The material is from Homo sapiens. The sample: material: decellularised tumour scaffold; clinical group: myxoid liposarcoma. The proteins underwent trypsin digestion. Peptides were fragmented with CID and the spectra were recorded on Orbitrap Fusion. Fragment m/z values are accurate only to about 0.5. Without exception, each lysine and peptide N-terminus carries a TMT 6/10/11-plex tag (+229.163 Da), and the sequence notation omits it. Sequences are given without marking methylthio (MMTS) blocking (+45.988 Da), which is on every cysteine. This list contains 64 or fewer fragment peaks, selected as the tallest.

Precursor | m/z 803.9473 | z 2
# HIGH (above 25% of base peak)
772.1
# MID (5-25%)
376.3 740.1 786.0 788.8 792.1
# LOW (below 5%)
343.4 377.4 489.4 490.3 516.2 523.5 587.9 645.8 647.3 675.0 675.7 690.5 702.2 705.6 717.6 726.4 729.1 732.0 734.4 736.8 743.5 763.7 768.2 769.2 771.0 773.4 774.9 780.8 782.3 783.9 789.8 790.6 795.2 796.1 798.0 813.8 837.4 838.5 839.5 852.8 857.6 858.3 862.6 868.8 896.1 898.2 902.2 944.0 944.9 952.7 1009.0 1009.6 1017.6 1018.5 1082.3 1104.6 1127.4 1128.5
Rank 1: LM(+15.99)VLVNAVEM(+15.99)AR (confidence 55%) / LFQSNDQTLRR (confidence 5%)
Different peptides fit this precursor.
Peak annotations (best match): none made